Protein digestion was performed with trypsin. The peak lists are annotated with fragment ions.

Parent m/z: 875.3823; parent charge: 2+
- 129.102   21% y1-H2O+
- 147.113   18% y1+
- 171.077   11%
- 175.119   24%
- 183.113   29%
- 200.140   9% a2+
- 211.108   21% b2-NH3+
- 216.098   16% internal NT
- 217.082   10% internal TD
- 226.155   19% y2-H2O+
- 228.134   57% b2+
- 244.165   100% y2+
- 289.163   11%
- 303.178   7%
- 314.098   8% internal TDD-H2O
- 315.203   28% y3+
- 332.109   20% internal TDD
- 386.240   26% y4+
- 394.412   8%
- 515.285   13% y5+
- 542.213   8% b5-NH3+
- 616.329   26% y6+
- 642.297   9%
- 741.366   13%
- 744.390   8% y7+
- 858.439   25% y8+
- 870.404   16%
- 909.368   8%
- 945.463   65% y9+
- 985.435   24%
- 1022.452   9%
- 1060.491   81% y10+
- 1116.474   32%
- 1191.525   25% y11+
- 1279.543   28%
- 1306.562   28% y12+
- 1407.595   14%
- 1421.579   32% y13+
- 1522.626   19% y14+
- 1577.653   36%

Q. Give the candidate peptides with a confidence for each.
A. LNTDDMDSNQTEAAPK, 99%
Apparently also in the isolation window: AGESGAYMDEVNHTDR (2+, m/z 876.37): y1+ 175.119, y5+ 642.297, y6+ 741.366, y7+ 870.404, y8+ 985.435, y9+ 1116.474, y10+ 1279.543, y12+ 1407.595